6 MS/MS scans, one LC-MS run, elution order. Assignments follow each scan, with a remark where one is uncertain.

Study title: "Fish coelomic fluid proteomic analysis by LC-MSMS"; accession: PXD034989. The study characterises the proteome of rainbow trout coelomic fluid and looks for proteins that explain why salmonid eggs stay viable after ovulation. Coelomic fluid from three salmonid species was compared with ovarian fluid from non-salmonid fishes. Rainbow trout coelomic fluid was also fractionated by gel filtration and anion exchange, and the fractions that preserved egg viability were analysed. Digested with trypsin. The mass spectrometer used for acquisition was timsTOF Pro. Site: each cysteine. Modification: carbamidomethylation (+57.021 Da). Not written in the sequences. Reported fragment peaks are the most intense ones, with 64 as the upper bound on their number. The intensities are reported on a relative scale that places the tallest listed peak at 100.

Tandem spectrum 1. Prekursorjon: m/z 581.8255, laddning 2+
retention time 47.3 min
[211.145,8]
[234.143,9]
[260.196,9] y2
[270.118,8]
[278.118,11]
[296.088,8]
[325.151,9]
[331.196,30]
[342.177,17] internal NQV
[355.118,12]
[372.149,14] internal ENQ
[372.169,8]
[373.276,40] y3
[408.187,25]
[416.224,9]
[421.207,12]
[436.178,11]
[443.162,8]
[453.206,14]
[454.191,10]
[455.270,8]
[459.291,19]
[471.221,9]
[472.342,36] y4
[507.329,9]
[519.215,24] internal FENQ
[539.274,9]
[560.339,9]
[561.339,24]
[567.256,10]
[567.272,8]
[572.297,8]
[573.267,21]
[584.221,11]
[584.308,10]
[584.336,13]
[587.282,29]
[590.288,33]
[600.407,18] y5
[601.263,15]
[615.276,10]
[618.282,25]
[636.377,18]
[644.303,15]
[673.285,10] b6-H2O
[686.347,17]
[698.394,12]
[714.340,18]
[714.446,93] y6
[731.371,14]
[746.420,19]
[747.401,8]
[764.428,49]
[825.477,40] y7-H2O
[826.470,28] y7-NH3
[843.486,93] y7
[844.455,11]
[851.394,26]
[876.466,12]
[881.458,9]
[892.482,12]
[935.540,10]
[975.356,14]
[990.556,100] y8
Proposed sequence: TAFENQVLLK, 99%

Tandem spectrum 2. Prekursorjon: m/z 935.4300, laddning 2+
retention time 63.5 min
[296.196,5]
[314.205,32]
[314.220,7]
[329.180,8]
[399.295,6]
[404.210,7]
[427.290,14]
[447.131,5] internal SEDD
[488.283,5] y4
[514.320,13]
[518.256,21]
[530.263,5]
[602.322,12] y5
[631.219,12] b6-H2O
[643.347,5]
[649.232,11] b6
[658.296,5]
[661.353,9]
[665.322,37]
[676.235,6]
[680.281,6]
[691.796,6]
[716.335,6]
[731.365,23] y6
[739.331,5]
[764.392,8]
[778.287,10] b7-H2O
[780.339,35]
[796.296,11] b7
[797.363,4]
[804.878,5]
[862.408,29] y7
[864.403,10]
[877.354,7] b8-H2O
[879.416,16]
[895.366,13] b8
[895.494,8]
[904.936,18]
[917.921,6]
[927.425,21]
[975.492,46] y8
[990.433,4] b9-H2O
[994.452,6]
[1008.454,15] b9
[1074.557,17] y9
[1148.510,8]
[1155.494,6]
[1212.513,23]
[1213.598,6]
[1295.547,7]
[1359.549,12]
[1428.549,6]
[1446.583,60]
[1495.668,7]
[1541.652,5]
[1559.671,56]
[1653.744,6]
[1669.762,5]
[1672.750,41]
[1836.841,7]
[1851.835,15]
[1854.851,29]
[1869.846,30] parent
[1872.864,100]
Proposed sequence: TTSEDDFVLMENNINK, 90%

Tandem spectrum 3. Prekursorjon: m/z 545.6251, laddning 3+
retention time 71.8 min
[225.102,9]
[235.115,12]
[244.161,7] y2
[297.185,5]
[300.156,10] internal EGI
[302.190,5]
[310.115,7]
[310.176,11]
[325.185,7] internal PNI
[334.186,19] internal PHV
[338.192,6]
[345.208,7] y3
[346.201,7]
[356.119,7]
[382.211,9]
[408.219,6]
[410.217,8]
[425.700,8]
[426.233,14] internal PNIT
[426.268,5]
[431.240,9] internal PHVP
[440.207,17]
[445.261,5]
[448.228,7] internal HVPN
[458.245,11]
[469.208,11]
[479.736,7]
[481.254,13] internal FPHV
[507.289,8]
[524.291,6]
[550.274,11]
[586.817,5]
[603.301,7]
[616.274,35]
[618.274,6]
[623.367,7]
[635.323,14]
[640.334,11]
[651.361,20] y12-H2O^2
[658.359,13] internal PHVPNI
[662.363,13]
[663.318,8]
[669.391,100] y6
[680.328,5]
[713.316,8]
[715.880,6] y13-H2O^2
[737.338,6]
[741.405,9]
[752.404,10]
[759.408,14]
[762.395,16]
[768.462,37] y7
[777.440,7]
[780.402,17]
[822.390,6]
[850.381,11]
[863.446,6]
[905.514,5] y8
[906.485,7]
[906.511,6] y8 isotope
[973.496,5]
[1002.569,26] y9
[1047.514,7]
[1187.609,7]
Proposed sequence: WEGIFPHVPNITPK, 90%

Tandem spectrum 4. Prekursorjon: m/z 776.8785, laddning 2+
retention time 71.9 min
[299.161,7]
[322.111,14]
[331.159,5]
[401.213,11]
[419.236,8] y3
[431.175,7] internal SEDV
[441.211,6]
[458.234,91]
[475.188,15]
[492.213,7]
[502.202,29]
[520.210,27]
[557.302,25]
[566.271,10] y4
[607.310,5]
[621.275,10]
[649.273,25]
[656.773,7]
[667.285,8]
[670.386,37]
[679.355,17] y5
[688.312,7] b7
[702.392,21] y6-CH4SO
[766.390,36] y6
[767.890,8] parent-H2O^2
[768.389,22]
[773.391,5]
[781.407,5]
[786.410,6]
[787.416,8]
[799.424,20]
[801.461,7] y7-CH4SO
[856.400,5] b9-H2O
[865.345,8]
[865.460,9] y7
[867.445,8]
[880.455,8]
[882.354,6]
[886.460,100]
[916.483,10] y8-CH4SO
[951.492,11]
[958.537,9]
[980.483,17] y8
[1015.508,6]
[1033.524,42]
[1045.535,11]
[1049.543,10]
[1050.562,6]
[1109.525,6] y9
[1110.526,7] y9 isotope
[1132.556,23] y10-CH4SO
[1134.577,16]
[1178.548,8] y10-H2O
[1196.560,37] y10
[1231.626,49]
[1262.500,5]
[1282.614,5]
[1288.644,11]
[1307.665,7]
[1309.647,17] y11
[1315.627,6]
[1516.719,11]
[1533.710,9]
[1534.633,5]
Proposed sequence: GSVLSEDVSLM[+15.9949]FPR, 90%
Likely interfering peptide: M[+15.9949]VQEVAVQLFMDK, 2+, precursor 777.39. Ions: y7 = 880.455 | y8 = 951.492 | y9 = 1050.562 | y11 = 1307.665

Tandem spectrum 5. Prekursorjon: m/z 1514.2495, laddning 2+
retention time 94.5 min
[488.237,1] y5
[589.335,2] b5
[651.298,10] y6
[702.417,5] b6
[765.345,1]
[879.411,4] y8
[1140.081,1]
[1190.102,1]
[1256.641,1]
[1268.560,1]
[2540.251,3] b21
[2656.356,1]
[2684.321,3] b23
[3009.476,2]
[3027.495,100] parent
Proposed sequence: YINVVIPGREEYLTLCEVEVYGSPLD, 60%

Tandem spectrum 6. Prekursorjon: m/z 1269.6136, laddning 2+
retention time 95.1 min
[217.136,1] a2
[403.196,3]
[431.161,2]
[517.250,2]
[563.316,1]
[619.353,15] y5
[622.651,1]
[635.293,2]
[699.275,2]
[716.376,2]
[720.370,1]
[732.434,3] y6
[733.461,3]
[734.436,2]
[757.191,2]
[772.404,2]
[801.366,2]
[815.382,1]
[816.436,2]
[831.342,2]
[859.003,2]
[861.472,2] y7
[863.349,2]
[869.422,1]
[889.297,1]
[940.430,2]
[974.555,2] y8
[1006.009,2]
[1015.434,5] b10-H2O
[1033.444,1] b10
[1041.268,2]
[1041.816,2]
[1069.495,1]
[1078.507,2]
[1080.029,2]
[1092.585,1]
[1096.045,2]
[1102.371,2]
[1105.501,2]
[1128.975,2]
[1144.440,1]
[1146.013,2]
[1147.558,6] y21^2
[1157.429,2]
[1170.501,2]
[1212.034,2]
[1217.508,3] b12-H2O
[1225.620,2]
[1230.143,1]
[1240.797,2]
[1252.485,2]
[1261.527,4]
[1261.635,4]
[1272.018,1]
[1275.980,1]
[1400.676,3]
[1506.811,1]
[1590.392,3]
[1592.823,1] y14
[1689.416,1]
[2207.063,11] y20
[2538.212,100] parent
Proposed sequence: MLSPSDDSLSSDSEILEIPFISR, 90%